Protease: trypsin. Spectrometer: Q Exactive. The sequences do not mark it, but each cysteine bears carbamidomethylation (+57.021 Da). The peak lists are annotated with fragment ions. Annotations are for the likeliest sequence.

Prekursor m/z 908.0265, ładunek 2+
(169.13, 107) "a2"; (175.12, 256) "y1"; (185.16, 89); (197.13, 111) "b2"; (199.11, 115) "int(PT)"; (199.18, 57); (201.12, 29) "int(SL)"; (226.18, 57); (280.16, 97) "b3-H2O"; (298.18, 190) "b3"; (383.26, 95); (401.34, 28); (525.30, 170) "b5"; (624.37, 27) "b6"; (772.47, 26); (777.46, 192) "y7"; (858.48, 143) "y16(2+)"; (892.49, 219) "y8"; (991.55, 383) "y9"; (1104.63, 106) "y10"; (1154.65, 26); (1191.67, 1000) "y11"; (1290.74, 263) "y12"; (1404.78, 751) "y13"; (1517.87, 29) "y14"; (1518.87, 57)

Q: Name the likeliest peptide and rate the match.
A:
1) VPTINVSLVDLSFIAAR (prob. 0.99)

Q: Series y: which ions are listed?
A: y1, y7, y8, y9, y10, y11, y12, y13, y14 and y16.

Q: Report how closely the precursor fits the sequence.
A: Calculation gives m/z 908.0224, hence an error of +4.5 ppm.

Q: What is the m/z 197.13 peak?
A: The peak at m/z 197.13 is assigned to b2, which represents the first 2 residues (VP), charge 1+.

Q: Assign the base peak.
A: m/z 1191.67 is y11: the last 11 residues (SLVDLSFIAAR), charge 1+.